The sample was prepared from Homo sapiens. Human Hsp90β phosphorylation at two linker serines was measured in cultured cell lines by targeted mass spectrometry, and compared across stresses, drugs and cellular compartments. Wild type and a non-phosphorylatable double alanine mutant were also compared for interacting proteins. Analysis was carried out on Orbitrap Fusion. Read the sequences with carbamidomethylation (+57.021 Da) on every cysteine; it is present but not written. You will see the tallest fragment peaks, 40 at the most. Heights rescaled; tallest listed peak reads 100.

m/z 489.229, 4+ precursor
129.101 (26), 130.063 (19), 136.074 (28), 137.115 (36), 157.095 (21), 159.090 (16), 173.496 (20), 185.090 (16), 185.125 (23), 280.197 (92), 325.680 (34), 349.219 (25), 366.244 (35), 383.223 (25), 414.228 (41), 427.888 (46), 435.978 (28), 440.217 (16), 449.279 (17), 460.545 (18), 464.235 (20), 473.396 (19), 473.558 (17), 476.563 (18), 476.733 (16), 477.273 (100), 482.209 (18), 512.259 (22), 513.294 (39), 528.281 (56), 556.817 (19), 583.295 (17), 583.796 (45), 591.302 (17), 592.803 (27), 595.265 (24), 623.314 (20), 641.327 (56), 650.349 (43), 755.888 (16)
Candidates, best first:
1) R(+10.01)LS(+79.97)QPES(+79.97)AEK(+8.01)HVTQR(+10.01) | 0.99
Monoisotopic mass: 1952.8865 Da | Explained intensity: 48% | Bond coverage: 7 of 14 | Organism: Homo sapiens | Neutral mass: 1952.887 Da
What each peak is:
129.101 26 ?
130.063 19 ?
136.074 28 ?
137.115 36 ?
157.095 21 y2^2
159.090 16 ?
173.496 20 ?
185.090 16 ?
185.125 23 y1
280.197 92 b2
325.680 34 y5^2
349.219 25 b3-H3PO4
366.244 35 ?
383.223 25 ?
414.228 41 y3
427.888 46 ?
435.978 28 ?
440.217 16 ?
449.279 17 ?
460.545 18 y11^3
464.235 20 ?
473.396 19 ?
473.558 17 ?
476.563 18 ?
476.733 16 ?
477.273 100 b4-H3PO4
482.209 18 ?
512.259 22 ?
513.294 39 y4
528.281 56 y9-H3PO4^2
556.817 19 ?
583.295 17 ?
583.796 45 ?
591.302 17 ?
592.803 27 y10-H3PO4^2
595.265 24 ?
623.314 20 ?
641.327 56 y11-H3PO4^2
650.349 43 y5
755.888 16 ?